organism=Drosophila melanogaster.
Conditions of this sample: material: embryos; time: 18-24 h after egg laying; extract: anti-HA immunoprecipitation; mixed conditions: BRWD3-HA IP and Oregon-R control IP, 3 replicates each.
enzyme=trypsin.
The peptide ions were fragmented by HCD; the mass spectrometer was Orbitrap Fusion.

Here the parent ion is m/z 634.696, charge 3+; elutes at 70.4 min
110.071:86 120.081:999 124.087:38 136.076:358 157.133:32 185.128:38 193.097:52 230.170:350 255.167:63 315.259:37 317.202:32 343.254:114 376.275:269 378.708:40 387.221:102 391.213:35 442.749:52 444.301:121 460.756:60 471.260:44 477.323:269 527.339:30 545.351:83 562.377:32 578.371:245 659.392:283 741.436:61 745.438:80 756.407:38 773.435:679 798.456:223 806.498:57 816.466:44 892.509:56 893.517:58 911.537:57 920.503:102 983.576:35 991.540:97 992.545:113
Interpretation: [+229.1629]-LTTNNFALGYTTK[+229.1629] (prob. 0.99)
Elemental formula: C81[13C]8H142N18[15N]2O25; Explained intensity: 86%; Cleavages seen: 12 of 12; From protein: Voltage-dependent anion-selective channel (porin, Q94920); Location: 163-175; Residues the ladder does not order: none
Peak annotations: 120.081 [imm(F)]; 773.435 [b5]; 136.076 [imm(Y)]; 230.170 [intact tag]; 659.392 [b4]; 376.275 [y1]; 477.323 [y2]; 578.371 [y3]; 798.456 [y5]; 444.301 [b2]; 343.254 [b1]; 992.545 [b7+i]; 920.503 [b6]; 991.540 [b7]; 545.351 [b3]; 745.438 [a5]; 741.436 [y4]; 893.517 [a6+i]; 911.537 [y6]; 892.509 [a6]; 756.407 [b5-NH3]; 185.128 [int AL]; 315.259 [a1]; 157.133 [int AL-CO]; 527.339 [b3-H2O]